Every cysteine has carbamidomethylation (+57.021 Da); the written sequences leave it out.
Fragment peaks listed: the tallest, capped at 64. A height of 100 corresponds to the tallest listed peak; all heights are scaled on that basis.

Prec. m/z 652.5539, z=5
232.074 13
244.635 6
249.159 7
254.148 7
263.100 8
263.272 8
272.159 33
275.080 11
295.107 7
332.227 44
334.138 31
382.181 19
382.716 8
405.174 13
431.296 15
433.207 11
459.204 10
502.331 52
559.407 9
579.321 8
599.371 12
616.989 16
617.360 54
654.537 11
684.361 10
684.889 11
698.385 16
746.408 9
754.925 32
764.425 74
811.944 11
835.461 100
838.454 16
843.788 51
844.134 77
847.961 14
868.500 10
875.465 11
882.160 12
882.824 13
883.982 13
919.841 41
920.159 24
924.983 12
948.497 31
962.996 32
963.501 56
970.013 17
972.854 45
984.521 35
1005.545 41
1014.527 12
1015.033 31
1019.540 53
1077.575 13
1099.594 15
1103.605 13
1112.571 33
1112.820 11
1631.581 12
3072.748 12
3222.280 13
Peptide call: TVAACNLPIVRGPCRAFIQLWAFDAVKGK
ID confidence: highly likely
Other contenders: none found
PTMs: only the fixed ones | Elemental formula: C148H236N42O37S2 | Theoretical neutral mass: 3257.7318 Da | Explained intensity: 38% | Bonds covered: 9 of 28 | Taxon: Homo sapiens
Fragment assignments: y3 +KGK = 332.227, y4 +V = 431.296, y5 +A = 502.331, y6 +D = 617.360, y7 +F = 764.425, y7++ = 382.716, y8 +A = 835.461, y22+++ = 843.788, y25+++ +CNL = 972.854, b3 +TVA = 272.159, y7-H2O = 746.408, b3-H2O = 254.148, internal AFD = 334.138, internal AFDA = 405.174, internal FDAV = 433.207

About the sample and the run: The biological source of the sample is Homo sapiens. Sample conditions: material: urine; method: MStern blot, Q Exactive, 75 min gradient, DDA. Proteins were proteolysed with trypsin. Fragmentation by HCD.